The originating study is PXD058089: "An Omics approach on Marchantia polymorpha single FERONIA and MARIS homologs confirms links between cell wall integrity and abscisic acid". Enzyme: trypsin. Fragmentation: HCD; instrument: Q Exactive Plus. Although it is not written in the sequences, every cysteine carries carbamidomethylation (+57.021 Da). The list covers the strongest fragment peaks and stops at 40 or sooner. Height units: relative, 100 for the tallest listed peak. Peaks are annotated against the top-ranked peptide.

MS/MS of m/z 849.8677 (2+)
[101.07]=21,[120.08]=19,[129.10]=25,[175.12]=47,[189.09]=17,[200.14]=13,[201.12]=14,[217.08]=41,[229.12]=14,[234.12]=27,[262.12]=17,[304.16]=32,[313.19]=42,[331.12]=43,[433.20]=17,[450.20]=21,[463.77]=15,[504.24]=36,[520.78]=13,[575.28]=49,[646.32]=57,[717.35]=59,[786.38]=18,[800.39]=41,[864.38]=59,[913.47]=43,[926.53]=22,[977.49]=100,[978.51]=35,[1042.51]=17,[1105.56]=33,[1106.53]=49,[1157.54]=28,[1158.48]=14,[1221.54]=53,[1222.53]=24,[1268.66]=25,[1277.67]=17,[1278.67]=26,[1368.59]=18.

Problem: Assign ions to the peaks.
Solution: 864.38 -> y8 | 717.35 -> y7 | 646.32 -> y6 | 1221.54 -> y11 | 1106.53 -> y10 | 575.28 -> y5 | 175.12 -> y1 | 331.12 -> b3 | 913.47 -> y9-CH4SO | 217.08 -> b2 | 800.39 -> y8-CH4SO | 504.24 -> y4 | 304.16 -> y2 | 1157.54 -> y11-CH4SO | 234.12 -> int. NF-CO | 120.08 -> imm(F) | 1368.59 -> y12 | 262.12 -> int. NF | 1042.51 -> y10-CH4SO | 433.20 -> y3 | 189.09 -> a2

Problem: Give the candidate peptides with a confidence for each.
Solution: SENFDELM[Oxidation]AAAAEER [99%]

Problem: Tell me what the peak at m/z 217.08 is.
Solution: The signal at m/z 217.08 is annotated b2: the first 2 residues (SE), charge 1+.

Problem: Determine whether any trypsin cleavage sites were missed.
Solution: No missed cleavages.